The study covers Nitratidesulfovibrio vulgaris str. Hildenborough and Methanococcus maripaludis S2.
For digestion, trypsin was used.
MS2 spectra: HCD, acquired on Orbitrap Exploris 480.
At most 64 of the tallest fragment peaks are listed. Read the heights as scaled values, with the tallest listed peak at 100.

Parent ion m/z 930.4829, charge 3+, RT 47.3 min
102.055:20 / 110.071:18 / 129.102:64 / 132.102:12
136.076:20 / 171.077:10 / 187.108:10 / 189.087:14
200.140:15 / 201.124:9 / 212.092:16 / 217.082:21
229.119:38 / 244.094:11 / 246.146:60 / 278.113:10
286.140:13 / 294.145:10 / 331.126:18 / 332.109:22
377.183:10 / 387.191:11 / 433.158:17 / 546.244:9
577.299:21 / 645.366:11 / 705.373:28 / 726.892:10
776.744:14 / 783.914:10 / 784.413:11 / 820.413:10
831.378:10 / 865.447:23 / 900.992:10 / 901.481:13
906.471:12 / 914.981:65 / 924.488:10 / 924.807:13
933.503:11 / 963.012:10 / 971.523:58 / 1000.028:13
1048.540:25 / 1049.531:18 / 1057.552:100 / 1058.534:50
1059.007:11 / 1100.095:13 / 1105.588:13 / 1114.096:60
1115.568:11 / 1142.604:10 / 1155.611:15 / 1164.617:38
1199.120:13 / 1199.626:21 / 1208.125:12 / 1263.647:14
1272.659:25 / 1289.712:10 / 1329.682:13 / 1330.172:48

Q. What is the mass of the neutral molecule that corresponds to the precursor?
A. Take the m/z, subtract 1.00728, multiply what remains by 3, and you get 2788.427 Da.

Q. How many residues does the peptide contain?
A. Its length is 24 residues.

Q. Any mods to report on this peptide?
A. None.

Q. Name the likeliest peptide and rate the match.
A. {"KYGIDKDIDKLYNYVIGDITSENI": "very strong, 99%"}

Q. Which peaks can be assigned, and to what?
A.
102.06,E immonium
132.10,y(1)
136.08,Y immonium
171.08,internal-TS-H2O
189.09,internal-TS
217.08,internal-SE
229.12,y(2)-NH3
244.09,internal-EN
246.15,y(2)
278.11,internal-YN
286.14,internal-GID
331.13,internal-SEN
377.18,internal-NYV
387.19,internal-GDIT
546.24,y(5)-NH3
577.30,b(5)
645.37,b(11)++
726.89,b(12)++
783.91,b(13)++
784.41,b(13)++ 13C
820.41,b(7)
831.38,y(8)-NH3
865.45,b(14)++
906.47,b(15)-NH3++
914.98,b(15)++
924.49,p-H2O+++
924.81,p-NH3+++
933.50,b(8)
963.01,b(16)-NH3++
971.52,b(16)++
1000.03,b(17)++
1048.54,b(9)
1057.55,b(18)++
1105.59,b(19)-NH3++
1114.10,b(19)++
1155.61,b(20)-H2O++
1164.62,b(20)++
1199.12,b(21)-H2O++
1199.63,b(21)-NH3++
1208.13,b(21)++
1263.65,b(22)-H2O++
1272.66,b(22)++
1289.71,b(11)
1329.68,b(23)++

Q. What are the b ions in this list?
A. b5, b7, b8, b9, b11, b12, b13, b14, b15, b16, b17, b18, b19, b20, b21, b22 and b23.

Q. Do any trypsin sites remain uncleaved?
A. n = 3; after K1, K6 and K10.

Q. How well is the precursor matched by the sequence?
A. The theoretical m/z is 930.4796, which gives an error of +3.5 ppm.

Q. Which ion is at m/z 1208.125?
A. The annotation at m/z 1208.125 is b(21)++, which stands for the first 21 residues (KYGIDKDIDKLYNYVIGDITS), charge 2+.